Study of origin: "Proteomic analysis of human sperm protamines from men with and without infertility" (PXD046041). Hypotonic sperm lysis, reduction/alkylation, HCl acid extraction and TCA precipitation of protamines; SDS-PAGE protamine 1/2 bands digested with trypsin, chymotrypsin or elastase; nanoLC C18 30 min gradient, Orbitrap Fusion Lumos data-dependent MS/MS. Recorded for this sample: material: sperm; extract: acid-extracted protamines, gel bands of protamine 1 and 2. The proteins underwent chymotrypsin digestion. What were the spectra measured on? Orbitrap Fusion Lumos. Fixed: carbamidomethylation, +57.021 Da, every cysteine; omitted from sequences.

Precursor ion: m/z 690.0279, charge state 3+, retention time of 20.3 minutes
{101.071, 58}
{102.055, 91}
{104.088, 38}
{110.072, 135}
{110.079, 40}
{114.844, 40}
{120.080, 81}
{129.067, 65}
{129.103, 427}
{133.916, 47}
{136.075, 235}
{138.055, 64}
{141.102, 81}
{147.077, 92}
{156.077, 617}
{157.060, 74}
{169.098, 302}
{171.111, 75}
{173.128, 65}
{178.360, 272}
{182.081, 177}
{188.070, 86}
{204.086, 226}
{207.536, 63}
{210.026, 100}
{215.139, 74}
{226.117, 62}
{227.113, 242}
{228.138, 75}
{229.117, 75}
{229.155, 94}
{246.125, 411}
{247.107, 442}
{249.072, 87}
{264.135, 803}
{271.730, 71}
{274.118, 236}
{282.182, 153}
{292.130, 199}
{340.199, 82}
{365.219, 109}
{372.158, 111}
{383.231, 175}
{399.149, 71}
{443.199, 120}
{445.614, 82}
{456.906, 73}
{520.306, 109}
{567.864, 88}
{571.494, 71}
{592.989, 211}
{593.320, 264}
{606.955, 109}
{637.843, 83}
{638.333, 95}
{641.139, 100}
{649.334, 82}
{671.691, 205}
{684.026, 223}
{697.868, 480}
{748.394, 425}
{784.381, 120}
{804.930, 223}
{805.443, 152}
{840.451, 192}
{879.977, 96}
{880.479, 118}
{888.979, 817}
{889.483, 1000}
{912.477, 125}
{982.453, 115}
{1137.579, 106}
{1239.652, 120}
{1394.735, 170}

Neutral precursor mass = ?
Taking the proton mass 1.00728 off the m/z and then multiplying by 3 gives 2067.062 Da.

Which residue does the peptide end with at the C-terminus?
H, histidine.

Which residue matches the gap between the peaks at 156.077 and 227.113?
Difference 71.036, in line with alanine (A) (residue mass 71.037).

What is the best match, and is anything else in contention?
QYPALTPEQKKELSDIAH
How sure: 99%

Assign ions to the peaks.
889.483 y16^2+ iso1, 888.979 y16^2+, 264.135 a2, 156.077 y1, 697.868 y12^2+, 748.394 y13^2+, 169.098 int(PA), 593.320 y16^3+ iso1, 227.113 y2, 274.118 b2-18, 136.075 Imm-Y, 684.026 p-18^3+, 804.930 y14^2+, 592.989 y16^3+, 292.130 b2, 840.451 y15^2+, 383.231 int(PALT), 1394.735 y12, 282.182 int(PAL), 110.072 Imm-H, 912.477 y8, 784.381 y7, 443.199 b4-17, 880.479 y16-17^2+, 372.158 b3-17, 879.977 y16-18^2+, 102.055 Imm-E, 649.334 y11^2+, 340.199 y3, 141.102 int(PA-28), 229.117 int(DI), 215.139 int(LT), 101.071 a1